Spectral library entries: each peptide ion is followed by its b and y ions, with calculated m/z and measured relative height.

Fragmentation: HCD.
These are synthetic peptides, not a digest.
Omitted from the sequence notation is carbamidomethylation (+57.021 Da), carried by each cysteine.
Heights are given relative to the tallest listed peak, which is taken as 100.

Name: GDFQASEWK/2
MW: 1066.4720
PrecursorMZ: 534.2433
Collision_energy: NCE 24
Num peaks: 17
147.113 14 y1
173.056 11 b2
320.124 14 b3
333.192 25 y2
374.685 5 y6++
448.183 8 b4
448.219 61 y7++
462.235 8 y3
505.733 2 y8++
519.220 10 b5
549.267 43 y4
606.252 2 b6
620.304 100 y5
735.294 3 b7
748.362 47 y6
895.431 18 y7
921.374 3 b8

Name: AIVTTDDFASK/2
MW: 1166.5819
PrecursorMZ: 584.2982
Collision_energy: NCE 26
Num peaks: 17
147.113 2 y1
185.128 71 b2
234.145 3 y2
284.197 20 b3
305.182 3 y3
385.245 7 b4
392.180 1 y7++
442.703 3 y8++
452.250 4 y4
492.238 16 y9++
548.780 1 y10++
567.277 4 y5
682.304 13 y6
783.352 43 y7
884.400 100 y8
983.468 100 y9
1096.552 1 y10

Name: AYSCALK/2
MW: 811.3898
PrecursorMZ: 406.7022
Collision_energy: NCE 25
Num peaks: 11
147.113 12 y1
235.108 14 b2
260.197 6 y2
289.652 1 y5++
322.140 1 b3
331.234 6 y3
371.184 7 y6++
482.170 1 b4
491.265 9 y4
578.297 100 y5
741.360 13 y6

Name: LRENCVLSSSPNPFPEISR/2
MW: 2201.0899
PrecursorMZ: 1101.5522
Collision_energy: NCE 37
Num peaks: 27
175.119 100 y1
262.151 25 y2
270.192 19 b2
375.235 59 y3
399.235 18 b3
513.278 19 b4
601.330 93 y5
673.309 16 b5
748.399 15 y6
772.377 25 b6
845.452 69 y7
885.461 32 b7
972.493 9 b8
1045.010 7 y18++
1056.547 97 y9
1059.525 18 b9
1143.579 33 y10
1146.557 54 b10
1230.611 42 y11
1317.643 74 y12
1357.653 79 b12
1430.727 55 y13
1529.796 25 y14
1601.774 27 b14
1689.827 15 y15
1827.869 14 b16
1932.912 13 y17

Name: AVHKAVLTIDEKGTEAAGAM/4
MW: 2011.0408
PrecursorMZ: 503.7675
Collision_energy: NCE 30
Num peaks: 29
150.058 100 y1
171.113 6 b2
221.095 10 y2
254.156 1 b5++
278.117 2 y3
308.172 9 b3
360.232 6 b7++
410.756 8 b8++
436.267 7 b4
467.298 7 b9++
507.304 6 b5
524.811 4 b10++
531.626 5 b15+++
555.305 15 b16+++
578.984 4 b17+++
589.332 4 b11++
597.992 4 b18+++
606.372 14 b6
653.380 1 b12++
681.891 2 b13++
719.456 13 b7
732.414 3 b14++
796.936 9 b15++
820.504 9 b8
832.454 17 b16++
896.484 17 b18++
933.588 4 b9
1048.615 2 b10
1177.658 3 b11

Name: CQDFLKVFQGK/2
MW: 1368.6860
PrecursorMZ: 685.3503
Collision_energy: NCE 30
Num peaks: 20
147.113 21 y1
204.134 77 y2
289.096 59 b2
332.193 32 y3
404.123 82 b3
479.261 82 y4
483.792 8 y8++
541.306 14 y9++
551.192 38 b4
578.330 62 y5
605.335 16 y10++
664.276 27 b5
706.425 68 y6
792.371 4 b6
819.509 55 y7
891.439 31 b7
966.577 49 y8
1038.508 21 b8
1081.604 100 y9
1166.566 14 b9

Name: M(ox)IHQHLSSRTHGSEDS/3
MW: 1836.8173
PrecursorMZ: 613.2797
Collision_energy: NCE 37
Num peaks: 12
106.050 100 y1
221.077 74 y2
398.186 70 b3
432.213 15 b7++
526.244 25 b4
663.303 62 b5
672.833 20 b11++
789.356 25 y14++
975.413 43 y9
1062.445 51 y10
1175.529 27 y11
1312.588 17 y12

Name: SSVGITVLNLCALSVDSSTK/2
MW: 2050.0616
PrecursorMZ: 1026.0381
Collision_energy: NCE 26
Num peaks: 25
147.113 5 y1
331.161 46 b4
335.193 12 y3
422.225 14 y4
444.245 27 b5
537.251 42 y5
545.293 20 b6
636.320 18 y6
644.361 19 b7
723.352 61 y7
757.445 15 b8
804.419 6 y15++
836.436 38 y8
871.488 13 b9
889.472 9 y17++
907.473 43 y9
939.006 6 y18++
984.572 24 b10
1067.504 88 y10
1144.603 17 b11
1180.588 41 y11
1294.631 100 y12
1407.715 100 y13
1506.783 23 y14
1607.831 47 y15